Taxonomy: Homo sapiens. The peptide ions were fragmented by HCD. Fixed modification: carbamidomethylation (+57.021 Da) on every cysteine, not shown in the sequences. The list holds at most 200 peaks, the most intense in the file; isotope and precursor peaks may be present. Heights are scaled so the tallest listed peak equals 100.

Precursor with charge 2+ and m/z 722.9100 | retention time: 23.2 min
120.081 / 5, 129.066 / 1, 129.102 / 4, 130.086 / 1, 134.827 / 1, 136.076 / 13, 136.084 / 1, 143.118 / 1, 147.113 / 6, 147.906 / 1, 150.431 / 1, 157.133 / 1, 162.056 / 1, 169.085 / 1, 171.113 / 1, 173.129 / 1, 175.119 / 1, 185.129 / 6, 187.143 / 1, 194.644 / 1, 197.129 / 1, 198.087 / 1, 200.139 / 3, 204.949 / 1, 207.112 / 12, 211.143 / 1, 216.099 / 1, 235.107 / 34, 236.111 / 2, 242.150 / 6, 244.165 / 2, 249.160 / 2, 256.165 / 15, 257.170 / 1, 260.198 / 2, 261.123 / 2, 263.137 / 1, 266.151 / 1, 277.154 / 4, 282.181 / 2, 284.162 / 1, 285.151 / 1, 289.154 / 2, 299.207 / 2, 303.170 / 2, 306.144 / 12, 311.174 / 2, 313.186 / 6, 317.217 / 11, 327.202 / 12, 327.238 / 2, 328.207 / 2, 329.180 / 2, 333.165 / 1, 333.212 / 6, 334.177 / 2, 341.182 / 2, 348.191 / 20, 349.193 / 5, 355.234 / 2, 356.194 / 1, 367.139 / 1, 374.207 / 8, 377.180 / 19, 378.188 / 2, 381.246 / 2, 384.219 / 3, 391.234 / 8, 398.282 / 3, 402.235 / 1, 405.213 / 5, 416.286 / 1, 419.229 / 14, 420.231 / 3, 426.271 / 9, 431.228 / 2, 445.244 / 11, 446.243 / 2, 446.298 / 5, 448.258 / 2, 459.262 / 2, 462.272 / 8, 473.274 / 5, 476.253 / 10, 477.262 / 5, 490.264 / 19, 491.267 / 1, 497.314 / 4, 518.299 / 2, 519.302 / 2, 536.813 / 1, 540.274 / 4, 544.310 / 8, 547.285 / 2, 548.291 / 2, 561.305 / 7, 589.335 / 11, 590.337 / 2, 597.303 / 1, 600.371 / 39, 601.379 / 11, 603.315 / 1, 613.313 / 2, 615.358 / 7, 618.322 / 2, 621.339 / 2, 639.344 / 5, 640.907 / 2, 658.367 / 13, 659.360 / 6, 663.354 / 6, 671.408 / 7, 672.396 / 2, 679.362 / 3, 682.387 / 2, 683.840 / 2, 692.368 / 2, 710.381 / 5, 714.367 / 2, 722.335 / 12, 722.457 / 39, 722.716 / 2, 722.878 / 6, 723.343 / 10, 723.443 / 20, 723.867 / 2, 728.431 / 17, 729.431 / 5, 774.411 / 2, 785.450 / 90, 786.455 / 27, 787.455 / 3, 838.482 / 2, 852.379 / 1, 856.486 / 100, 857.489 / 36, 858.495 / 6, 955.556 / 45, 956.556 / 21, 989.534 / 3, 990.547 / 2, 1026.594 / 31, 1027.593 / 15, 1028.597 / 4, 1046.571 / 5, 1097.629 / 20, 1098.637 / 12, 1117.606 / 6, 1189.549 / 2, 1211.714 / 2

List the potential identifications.
YALAAVAGGAPSVGIK - 99%

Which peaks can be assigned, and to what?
[(147.113, "y1"), (260.198, "y2"), (317.217, "y3"), (416.286, "y4"), (600.371, "y6"), (671.408, "y7"), (728.431, "y8"), (785.450, "y9"), (856.486, "y10"), (955.556, "y11"), (1026.594, "y12"), (1097.629, "y13"), (235.107, "b2"), (348.191, "b3"), (419.229, "b4"), (490.264, "b5"), (589.335, "b6"), (774.411, "b9"), (129.102, "y1-H2O"), (130.086, "y1-NH3"), (299.207, "y3-H2O"), (384.219, "y9-H2O²⁺"), (838.482, "y10-H2O"), (207.112, "a2"), (391.234, "a4"), (462.272, "a5"), (129.066, "int AG"), (143.118, "int AV-CO"), (157.133, "int AL-CO"), (171.113, "int AV"), (185.129, "int AL"), (242.150, "int AAV"), (256.165, "int ALA"), (266.151, "int PSV-H2O"), (284.162, "int PSV"), (313.186, "int AAVA"), (327.202, "int ALAA"), (341.182, "int PSVG"), (355.234, "int LAAV"), (136.076, "Y immonium"), (236.111, "b2 M+1"), (257.170, "int ALA M+1"), (328.207, "int ALAA M+1"), (349.193, "b3 M+1"), (420.231, "b4 M+1"), (491.267, "b5 M+1"), (590.337, "b6 M+1"), (601.379, "y6 M+1"), (729.431, "y8 M+1"), (786.455, "y9 M+1"), (787.455, "y9 M+2"), (857.489, "y10 M+1"), (858.495, "y10 M+2"), (956.556, "y11 M+1"), (1027.593, "y12 M+1"), (1028.597, "y12 M+2"), (1098.637, "y13 M+1")]